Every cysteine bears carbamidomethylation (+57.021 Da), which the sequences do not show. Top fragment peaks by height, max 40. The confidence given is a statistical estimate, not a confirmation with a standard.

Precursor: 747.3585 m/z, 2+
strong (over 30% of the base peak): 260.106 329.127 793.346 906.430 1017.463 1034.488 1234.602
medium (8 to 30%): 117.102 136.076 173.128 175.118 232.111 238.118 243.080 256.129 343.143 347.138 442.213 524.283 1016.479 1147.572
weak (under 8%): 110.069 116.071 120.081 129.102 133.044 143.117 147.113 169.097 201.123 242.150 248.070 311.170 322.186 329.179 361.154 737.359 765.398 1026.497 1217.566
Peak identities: 175.118 = y1+, 322.186 = y2+, 524.283 = y4+, 793.346 = y7+, 906.430 = y8+, 1034.488 = y9+, 1147.572 = y10+, 1234.602 = y11+, 260.106 = b2+, 347.138 = b3+, 1016.479 = y9-H2O+, 1017.463 = y9-NH3+, 329.127 = b3-H2O+, 442.213 = b4-H2O+, 232.111 = a2+, 173.128 = SI-CO internal, 201.123 = SI internal, 242.150 = IQ internal, 248.070 = CS internal, 311.170 = SIQ-H2O internal, 329.179 = SIQ internal, 343.143 = CSI-H2O internal, 361.154 = CSI internal, 120.081 = Imm-F, 133.044 = Imm-C(cam)
What it could be:
- VCSIQLN(-17.03)GDTTFR [likely]

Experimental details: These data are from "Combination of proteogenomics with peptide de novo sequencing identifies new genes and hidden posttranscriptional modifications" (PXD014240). The sample originates from Sordaria macrospora. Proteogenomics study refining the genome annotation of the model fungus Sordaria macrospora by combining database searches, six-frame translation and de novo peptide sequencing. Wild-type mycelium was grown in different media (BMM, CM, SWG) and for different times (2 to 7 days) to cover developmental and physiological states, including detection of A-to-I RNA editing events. Experimental condition: strain: R19027 (wild type); genotype: wild type; genome: PRJNA391581; material: mycelium; time: 7 days; medium: BMM liquid medium; method: trypsin digestion, pH 8. Protease for the digest: trypsin.